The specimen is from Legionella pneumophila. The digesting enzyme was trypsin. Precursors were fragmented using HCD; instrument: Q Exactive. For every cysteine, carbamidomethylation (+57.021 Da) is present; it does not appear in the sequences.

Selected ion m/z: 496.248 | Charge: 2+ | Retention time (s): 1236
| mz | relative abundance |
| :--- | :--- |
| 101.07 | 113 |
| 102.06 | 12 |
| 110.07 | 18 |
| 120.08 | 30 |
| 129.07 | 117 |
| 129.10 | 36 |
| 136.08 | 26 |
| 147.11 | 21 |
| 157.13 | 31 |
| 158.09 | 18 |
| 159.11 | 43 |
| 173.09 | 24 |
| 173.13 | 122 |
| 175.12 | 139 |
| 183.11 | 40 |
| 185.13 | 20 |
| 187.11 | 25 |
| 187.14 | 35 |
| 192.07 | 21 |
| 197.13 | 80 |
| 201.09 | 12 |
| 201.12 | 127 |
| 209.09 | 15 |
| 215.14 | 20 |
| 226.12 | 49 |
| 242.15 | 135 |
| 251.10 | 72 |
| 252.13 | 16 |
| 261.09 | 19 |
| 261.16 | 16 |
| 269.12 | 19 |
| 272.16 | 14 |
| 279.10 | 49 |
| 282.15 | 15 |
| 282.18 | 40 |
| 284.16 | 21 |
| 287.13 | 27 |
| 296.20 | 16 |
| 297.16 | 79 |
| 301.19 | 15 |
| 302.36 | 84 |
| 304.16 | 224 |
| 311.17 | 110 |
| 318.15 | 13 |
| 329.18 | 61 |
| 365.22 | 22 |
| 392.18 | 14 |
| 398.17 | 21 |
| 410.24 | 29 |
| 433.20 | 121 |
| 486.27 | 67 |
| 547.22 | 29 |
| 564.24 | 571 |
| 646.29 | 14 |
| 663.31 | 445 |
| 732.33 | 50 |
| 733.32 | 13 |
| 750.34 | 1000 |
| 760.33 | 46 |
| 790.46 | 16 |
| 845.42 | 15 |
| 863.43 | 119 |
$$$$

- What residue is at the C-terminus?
  R (arginine).

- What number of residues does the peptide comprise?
  It contains 9 residues.

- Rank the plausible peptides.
  GALSVMEER
Confidence: confident
Lower-ranked matches: none close

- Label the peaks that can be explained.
  y1 175.12, y2 304.16, y3 433.20, y4 564.24, y5 663.31, y6 750.34, y7 863.43, b2 129.07, b3 242.15, b4 329.18, y1-NH3 158.09, y2-NH3 287.13, y4-NH3 547.22, y5-NH3 646.29, y6-H2O 732.33, y6-NH3 733.32, y7-H2O 845.42, b4-H2O 311.17, b5-H2O 410.24, a2 101.07, a4 301.19, internal AL-CO 157.13, internal SV-CO 159.11, internal LS-CO 173.13, internal LS-H2O 183.11, internal AL 185.13, internal SV 187.11, internal LS 201.12, internal ME 261.09, internal ALS 272.16, internal SVM 318.15, immonium E 102.06

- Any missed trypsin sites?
  None.

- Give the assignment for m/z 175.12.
  The peak at m/z 175.12 belongs to y1, i.e. the last residue (R), charge 1+.

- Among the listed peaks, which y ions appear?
  y1, y2, y3, y4, y5, y6 and y7.